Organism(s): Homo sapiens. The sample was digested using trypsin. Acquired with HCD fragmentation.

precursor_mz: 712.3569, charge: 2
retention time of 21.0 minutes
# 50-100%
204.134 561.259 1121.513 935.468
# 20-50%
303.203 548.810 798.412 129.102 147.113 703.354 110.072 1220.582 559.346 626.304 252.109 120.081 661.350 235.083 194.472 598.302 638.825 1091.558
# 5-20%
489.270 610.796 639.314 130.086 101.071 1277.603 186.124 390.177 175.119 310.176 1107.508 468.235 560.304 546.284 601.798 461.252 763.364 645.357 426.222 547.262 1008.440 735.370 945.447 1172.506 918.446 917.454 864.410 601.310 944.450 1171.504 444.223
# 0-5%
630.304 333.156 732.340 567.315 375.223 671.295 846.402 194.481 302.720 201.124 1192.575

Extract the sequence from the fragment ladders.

Neutral mass 1422.699 Da (precursor m/z 712.3569, 2+).

y series, read from the C-terminus, beginning at water plus a proton (19.018):
y1 147.113: +128.095 = K
y2 204.134: +57.021 = G
y3 303.203: +99.069 = V
y(n) 489.270: +186.067 = a mass that would fit W, or A + D, or E + G
y(n) 560.304: +71.034 = A
y(n) 661.350: +101.046 = T
y(n) 798.412: +137.062 = H
y(n) 935.468: +137.056 = H
y(n) 1091.558: +156.090 = a mass that would fit R, or G + V
What remains between the final y ion and the whole peptide (MH+)? 332.15 = a stretch of undetermined residues

Here is the b series, read from the N-terminus and starting from a proton (1.007):
b(n) 333.156: +332.149 = a stretch of undetermined residues
b(n) 390.177: +57.021 = G
b(n) 626.304: +236.127 = a mass that would fit H + V
b(n) 763.364: +137.060 = H
b(n) 864.410: +101.046 = T
b(n) 1121.513: +257.103 = a mass that would fit A + W, or C(+57.02) + P, or E + Q
b(n) 1220.582: +99.069 = V
b(n) 1277.603: +57.021 = G
MH+ - H2O - last b ion: 128.09 = K

Between the cleavages of b 390.177 and y 935.468, by the precursor mass: 99.07 = V

Partial sequence: [gap 332.149]GVHHTA[gap 186.067]VGK.

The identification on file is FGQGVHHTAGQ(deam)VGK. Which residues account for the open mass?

FGQ weighs 332.148, for the gap of 332.149.
GQ(deam) weighs 186.064, for the gap of 186.067.
Whole peptide: calculated 1422.700 Da, measured 1422.699.

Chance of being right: 0.99
Interpreted peaks: 101.071 = Q immonium, 110.072 = H immonium, 120.081 = F immonium, 129.102 = y1-H2O, 130.086 = y1-NH3, 147.113 = y1, 186.124 = y2-H2O, 204.134 = y2, 303.203 = y3, 333.156 = b3, 390.177 = b4, 489.270 = y5, 546.284 = y11^2+, 560.304 = y6, 561.259 = b11^2+, 601.310 = y12-H2O^2+, 610.796 = b12^2+, 626.304 = b6, 630.304 = b13-H2O^2+, 638.825 = y13^2+, 661.350 = y7, 703.354 = p-H2O^2+, 735.370 = a7, 763.364 = b7, 798.412 = y8, 846.402 = b8-H2O, 864.410 = b8, 918.446 = y9-NH3, 935.468 = y9, 1091.558 = y11, 1121.513 = b11, 1220.582 = b12, 1277.603 = b13